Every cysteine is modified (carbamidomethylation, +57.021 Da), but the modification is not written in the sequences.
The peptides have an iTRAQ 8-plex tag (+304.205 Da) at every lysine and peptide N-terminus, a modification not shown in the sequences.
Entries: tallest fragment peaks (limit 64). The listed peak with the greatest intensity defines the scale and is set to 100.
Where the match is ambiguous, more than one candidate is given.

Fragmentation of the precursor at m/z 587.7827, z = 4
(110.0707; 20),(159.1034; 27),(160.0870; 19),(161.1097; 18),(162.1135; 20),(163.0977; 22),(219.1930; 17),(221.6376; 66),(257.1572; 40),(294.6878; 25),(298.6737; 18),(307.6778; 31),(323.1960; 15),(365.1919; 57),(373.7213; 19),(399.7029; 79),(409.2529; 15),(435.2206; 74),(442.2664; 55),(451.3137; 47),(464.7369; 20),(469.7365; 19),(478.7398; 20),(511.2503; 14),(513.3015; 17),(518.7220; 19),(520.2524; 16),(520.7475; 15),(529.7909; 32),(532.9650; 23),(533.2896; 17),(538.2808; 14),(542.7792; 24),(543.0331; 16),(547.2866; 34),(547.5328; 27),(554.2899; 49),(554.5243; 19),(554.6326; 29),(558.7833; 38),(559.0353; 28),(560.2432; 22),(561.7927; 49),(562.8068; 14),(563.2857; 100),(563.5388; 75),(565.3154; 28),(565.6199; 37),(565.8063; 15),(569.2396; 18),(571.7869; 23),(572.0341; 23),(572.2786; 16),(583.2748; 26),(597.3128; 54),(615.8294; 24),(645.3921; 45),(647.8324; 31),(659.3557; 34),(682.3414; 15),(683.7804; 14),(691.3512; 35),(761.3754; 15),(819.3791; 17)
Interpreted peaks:
451.3137	y_1 +K
294.6878	y_2++ +H
645.3921	y_3 +G
323.1960	y_3++
373.7213	y_4++ +T
533.2896	y_7++ +TM[+15.9949]A
561.7927	y_8++ +G
597.3128	y_9++ +A
647.8324	y_10++ +T
691.3512	y_11++ +S
442.2664	b_1 +H
221.6376	b_1++
513.3015	b_2 +A
257.1572	b_2++
307.6778	b_3++ +T
365.1919	b_4++ +D
529.7909	y_8-CH4SO++
565.3154	y_9-CH4SO++
615.8294	y_10-CH4SO++
659.3557	y_11-CH4SO++
682.3414	y_11-H2O++
761.3754	y_13-H3PO4++
298.6737	b_3-H2O++
399.7029	b_5-H3PO4++
435.2206	b_6-H3PO4++
478.7398	b_7-H3PO4++
518.7220	b_7-H2O++
569.2396	b_8-H2O++
683.7804	b_11-H2O++
563.2857	parent-H3PO4++++
571.7869	parent-CH4SO++++
583.2748	parent-H2O++++
110.0707	imm H
563.5388	parent-H3PO4++++ M+1
572.0341	parent-CH4SO++++ M+1
572.2786	parent-CH4SO++++ M+2
Rank 1: HATDS[+79.9663]ASTAGTM[+15.9949]ATGHK
ID confidence: 0.95
Formula: C79[13C]14H155N28[15N]2O36PS
Calculated mass: 2347.1089 Da
Precursor mass error: -3.1 ppm
Explained intensity: 67%

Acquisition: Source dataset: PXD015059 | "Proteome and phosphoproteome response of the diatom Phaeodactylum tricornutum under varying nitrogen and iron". Source species: Phaeodactylum tricornutum. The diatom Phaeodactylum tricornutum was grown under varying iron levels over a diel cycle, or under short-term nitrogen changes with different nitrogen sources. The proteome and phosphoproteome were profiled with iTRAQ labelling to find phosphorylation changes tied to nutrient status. Experimental condition: material: cells; fraction: fraction 2. MS used: LTQ Orbitrap Velos.